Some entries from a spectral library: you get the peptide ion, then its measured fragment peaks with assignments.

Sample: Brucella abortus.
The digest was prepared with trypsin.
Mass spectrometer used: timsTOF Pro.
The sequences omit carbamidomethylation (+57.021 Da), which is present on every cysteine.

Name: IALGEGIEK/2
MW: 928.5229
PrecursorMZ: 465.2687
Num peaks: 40
257.158 5
258.149 5 y2-H2O
276.153 10 y2
300.155 5 int. LGE
312.158 4
329.185 10
332.125 5
343.193 4
370.216 4
387.276 4
387.812 4
389.238 5 y3
408.251 5
442.268 9
446.263 10 y4
471.303 4
497.262 5
513.305 7 a6
523.292 4 b6-H2O
531.343 10
541.295 7 b6
553.308 4
572.302 4
575.306 6 y5
601.309 6
614.313 13 y6-H2O
632.327 100 y6
647.360 4
647.388 6
648.311 5
672.429 9
702.374 5
745.407 98 y7
745.438 4
755.458 7
798.433 7 y8-H2O
815.483 5
816.418 7
816.444 95 y8
816.472 9
Confidence: confident, 99%

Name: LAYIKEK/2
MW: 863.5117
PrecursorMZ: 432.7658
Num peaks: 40
207.112 8 int. AY-CO
223.131 7
235.107 8 int. AY
255.310 10
259.293 8
265.031 11
277.157 7 int. YI
280.616 9
340.707 10 y5++
343.205 6
348.192 9 b3
371.225 9
372.196 7
376.221 12 y6++
384.073 8
386.244 12 y3-H2O
387.226 8 y3-NH3
396.921 9
400.218 15
404.249 63 y3
405.265 7
417.259 8
423.701 8
425.241 9
461.185 10
469.273 7
481.315 9
516.280 7
517.335 74 y4
534.294 18 int. YIKE
567.237 7
587.317 13
605.330 23
662.418 7
680.364 14
680.397 85 y5
682.405 14
733.413 7
737.415 6
751.440 100 y6
Confidence: fairly confident, 90%

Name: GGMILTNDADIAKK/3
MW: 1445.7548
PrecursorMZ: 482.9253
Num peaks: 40
217.136 23
246.094 17 b3
254.160 19
323.708 14
331.180 23
332.127 16
337.927 15
342.191 19
346.234 24
346.243 35 y3
420.721 15
426.143 15
444.213 27
447.143 15
456.169 16
479.257 17 y9-H2O++
487.200 15
488.258 46 y9++
498.227 19
539.285 15
544.801 66 y10++
574.361 37 y5
577.260 15
593.252 18
600.764 14
611.771 18
612.257 21
616.263 16
625.271 15
631.770 21
636.761 29
645.396 75 y6
657.768 22
675.269 18
675.788 26
760.417 43 y7
857.439 16 y8-NH3
874.457 100 y8
885.445 15
975.507 46 y9
Confidence: confident, 99%